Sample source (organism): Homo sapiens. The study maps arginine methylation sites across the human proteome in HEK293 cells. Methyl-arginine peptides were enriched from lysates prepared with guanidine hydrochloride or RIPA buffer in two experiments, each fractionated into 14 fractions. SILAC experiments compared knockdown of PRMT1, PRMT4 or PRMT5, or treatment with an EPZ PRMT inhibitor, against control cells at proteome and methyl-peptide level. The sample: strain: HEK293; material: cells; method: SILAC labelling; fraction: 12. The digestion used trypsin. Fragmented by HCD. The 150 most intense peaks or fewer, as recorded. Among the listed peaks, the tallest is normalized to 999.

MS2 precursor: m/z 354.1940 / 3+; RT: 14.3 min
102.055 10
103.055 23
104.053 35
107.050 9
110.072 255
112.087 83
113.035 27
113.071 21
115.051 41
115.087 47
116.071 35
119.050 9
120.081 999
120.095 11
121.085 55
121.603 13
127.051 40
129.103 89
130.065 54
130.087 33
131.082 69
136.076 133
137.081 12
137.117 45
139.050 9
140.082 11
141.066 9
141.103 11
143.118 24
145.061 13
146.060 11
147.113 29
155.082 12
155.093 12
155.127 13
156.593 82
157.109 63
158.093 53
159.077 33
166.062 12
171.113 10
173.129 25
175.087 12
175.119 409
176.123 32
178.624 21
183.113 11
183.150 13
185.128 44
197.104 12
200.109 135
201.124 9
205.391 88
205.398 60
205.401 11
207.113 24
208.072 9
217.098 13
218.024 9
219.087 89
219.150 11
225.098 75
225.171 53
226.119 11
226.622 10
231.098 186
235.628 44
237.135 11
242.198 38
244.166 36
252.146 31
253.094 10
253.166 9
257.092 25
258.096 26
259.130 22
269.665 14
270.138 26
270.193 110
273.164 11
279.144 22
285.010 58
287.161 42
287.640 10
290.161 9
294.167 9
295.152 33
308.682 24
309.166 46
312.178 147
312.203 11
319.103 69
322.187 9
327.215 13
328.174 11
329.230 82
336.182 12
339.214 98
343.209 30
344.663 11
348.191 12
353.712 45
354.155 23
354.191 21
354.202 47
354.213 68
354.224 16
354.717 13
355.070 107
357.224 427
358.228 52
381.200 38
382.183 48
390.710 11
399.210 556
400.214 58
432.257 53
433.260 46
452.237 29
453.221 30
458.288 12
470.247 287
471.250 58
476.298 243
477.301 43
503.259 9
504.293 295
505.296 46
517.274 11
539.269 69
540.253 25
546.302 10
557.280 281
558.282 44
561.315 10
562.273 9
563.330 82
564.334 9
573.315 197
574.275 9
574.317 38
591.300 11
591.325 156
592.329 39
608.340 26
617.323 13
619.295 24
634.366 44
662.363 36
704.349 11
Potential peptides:
#1 RISFSASHR, 99%
Modifications: none; Theoretical neutral mass: 1059.5574 Da; Explained intensity: 71%; Bonds covered: 7 of 8; Organism: Homo sapiens; Precursor neutral mass: 1059.560 Da; Residues the ladder does not order: R1-I2
Peak annotations:
| m/z | ion |
|---|---|
| 110.072 | imm H |
| 112.087 | imm R-NH3 |
| 120.081 | imm F |
| 121.085 | imm F isotope |
| 131.082 | internal SA-CO |
| 141.066 | internal SA-H2O |
| 156.593 | y2++ |
| 157.109 | y1-H2O+ |
| 158.093 | y1-NH3+ |
| 159.077 | internal SA |
| 173.129 | internal IS-CO |
| 175.119 | y1+ |
| 176.123 | y1+ isotope |
| 183.113 | internal IS-H2O |
| 197.104 | internal SH-CO |
| 200.109 | y3++ |
| 201.124 | internal IS |
| 225.098 | internal SH |
| 235.628 | y4++ |
| 242.198 | a2+ |
| 253.166 | b2-NH3+ |
| 270.138 | y5-H2O++ |
| 270.193 | b2+ |
| 279.144 | y5++ |
| 287.161 | b5-H2O++ |
| 294.167 | y2-H2O+ |
| 295.152 | y2-NH3+ |
| 312.178 | y2+ |
| 329.230 | a3+ |
| 339.214 | b3-H2O+ |
| 348.191 | prec-H2O+++ |
| 354.191 | prec+++ |
| 357.224 | b3+ |
| 358.228 | b3+ isotope |
| 381.200 | y3-H2O+ |
| 382.183 | y3-NH3+ |
| 399.210 | y3+ |
| 400.214 | y3+ isotope |
| 452.237 | y4-H2O+ |
| 453.221 | y4-NH3+ |
| 470.247 | y4+ |
| 471.250 | y4+ isotope |
| 476.298 | a4+ |
| 477.301 | a4+ isotope |
| 504.293 | b4+ |
| 505.296 | b4+ isotope |
| 539.269 | y5-H2O+ |
| 540.253 | y5-NH3+ |
| 557.280 | y5+ |
| 558.282 | y5+ isotope |
| 563.330 | a5+ |
| 564.334 | a5+ isotope |
| 573.315 | b5-H2O+ |
| 574.317 | b5-H2O+ isotope |
| 591.325 | b5+ |
| 592.329 | b5+ isotope |
| 634.366 | a6+ |
| 662.363 | b6+ |
| 704.349 | y6+ |